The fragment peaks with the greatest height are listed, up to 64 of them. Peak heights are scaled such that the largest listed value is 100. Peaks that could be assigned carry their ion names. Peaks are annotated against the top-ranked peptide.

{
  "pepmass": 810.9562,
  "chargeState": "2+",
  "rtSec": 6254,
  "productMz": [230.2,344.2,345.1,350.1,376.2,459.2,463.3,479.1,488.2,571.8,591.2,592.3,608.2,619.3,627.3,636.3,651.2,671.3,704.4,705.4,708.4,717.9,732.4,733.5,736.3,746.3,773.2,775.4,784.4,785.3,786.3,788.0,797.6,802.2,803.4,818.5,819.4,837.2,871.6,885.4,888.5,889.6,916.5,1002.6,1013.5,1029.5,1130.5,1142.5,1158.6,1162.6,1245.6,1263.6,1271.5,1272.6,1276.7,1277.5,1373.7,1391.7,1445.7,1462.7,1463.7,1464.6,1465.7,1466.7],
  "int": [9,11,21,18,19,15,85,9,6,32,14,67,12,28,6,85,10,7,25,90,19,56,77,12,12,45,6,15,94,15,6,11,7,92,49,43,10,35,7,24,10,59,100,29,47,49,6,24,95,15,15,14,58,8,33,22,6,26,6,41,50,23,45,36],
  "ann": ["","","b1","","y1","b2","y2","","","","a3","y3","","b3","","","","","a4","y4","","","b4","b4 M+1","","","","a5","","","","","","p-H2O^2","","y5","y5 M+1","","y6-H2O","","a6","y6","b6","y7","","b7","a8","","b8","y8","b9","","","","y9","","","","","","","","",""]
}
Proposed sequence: [TMT6plex]-DNC[Carbamidomethyl]LAILESK[TMT6plex] 99%
Modified residues: a TMT 6/10/11-plex tag on the N-terminus, carbamidomethylation on C3 and a TMT 6/10/11-plex tag on K10 | Backbone bonds with an ion: 9 of 9 | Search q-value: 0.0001 | From protein: Small kinetochore-associated protein (KNSTRN, Q9Y448) | Precursor neutral mass: 1619.898 Da

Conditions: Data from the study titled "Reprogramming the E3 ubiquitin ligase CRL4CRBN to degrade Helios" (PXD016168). Sample source (organism): Homo sapiens. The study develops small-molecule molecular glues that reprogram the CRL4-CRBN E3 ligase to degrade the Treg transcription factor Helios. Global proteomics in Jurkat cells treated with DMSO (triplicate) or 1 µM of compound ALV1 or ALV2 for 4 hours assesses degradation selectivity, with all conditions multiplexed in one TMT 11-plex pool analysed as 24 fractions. Sample details: run type: fraction series; strain: Jurkat; material: cells; health: T-cell acute lymphoblastic leukemia cell line; time: 4 hours; tmt channels: vehicle (DMSO) x3, ALV1 1 µM, ALV2 1 µM; fraction: 6. Protease for the digest: trypsin. These are CID spectra acquired on Orbitrap Fusion Lumos. Expect fragment mass errors of up to 0.5 m/z.